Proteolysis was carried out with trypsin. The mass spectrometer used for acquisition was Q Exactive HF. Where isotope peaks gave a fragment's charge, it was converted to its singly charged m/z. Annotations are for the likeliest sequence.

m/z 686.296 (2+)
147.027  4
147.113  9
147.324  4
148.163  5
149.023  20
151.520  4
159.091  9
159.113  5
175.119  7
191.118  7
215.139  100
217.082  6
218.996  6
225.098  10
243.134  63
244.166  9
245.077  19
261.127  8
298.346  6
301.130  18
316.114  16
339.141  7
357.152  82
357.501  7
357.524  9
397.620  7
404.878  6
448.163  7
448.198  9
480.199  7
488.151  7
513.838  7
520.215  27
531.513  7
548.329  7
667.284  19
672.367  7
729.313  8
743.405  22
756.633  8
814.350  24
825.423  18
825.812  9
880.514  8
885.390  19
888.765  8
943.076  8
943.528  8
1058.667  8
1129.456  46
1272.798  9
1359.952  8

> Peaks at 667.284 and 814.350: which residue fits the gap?
The spacing of 147.066 matches phenylalanine (F), whose residue mass is 147.068.

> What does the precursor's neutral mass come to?
1370.577 Da; that is (m/z − 1.00728) times 2.

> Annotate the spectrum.
y3 +HSN at 357.152, y4 +Y at 520.215, y5 +F at 667.284, y6 +F at 814.350, y7 +A at 885.390, y9 +DE at 1129.456, b2 +LE at 243.134, y3-18 at 339.141, a2 at 215.139, internal ED-28 at 217.082, internal HS at 225.098, internal ED at 245.077, internal YH at 301.130, internal DEA at 316.114, internal FYH at 448.198

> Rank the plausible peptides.
LEDEAFFYHSN (0.99)

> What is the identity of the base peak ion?
m/z 215.139 is a2: the first 2 residues (LE), charge 1+, minus CO.

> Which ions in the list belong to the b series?
b2.

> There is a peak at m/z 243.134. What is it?
m/z 243.134, ion b2, the first 2 residues (LE), charge 1+.

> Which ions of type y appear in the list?
y3, y4, y5, y6, y7 and y9.